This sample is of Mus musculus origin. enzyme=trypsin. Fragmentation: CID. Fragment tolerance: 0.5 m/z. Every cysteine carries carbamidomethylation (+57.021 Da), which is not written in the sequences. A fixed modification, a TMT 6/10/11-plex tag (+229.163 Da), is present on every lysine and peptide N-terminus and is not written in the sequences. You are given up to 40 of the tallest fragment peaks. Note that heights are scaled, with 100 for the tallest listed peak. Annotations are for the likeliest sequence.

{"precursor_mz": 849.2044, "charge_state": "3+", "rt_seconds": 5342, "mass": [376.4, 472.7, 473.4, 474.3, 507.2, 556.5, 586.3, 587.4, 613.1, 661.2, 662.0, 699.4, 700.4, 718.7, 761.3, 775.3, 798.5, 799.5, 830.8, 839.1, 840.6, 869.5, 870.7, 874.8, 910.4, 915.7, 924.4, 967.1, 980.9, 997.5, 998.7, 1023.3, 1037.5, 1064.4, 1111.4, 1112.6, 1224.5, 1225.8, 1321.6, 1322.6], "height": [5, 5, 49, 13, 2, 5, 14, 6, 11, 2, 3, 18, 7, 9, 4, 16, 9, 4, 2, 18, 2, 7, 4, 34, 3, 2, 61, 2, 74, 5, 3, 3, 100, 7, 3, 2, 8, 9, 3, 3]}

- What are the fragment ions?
  376.4: y1
473.4: y2
798.5: y5
869.5: y6
997.5: y7
718.7: b12++
775.3: b13++
839.1: b14++
874.8: b15++
1037.5: b18++
586.3: y3 or b3
613.1: b10++ or y9++
699.4: y4 or b4
924.4: y16++ or b16++
980.9: y17++ or b17++
1224.5: y9 or b10
474.3: y2 isotope
799.5: y5 isotope

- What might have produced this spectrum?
  1. RVTIAQGGVLPNIQAVLLPK: 0.99

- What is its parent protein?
  Histone H2A type 1-B (H2ac4, C0HKE1), residues 100 to 119 (shared; other genes: 7).

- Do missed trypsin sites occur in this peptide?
  Total missed: 1 (after R1).

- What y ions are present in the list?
  y1, y2, y5, y6 and y7.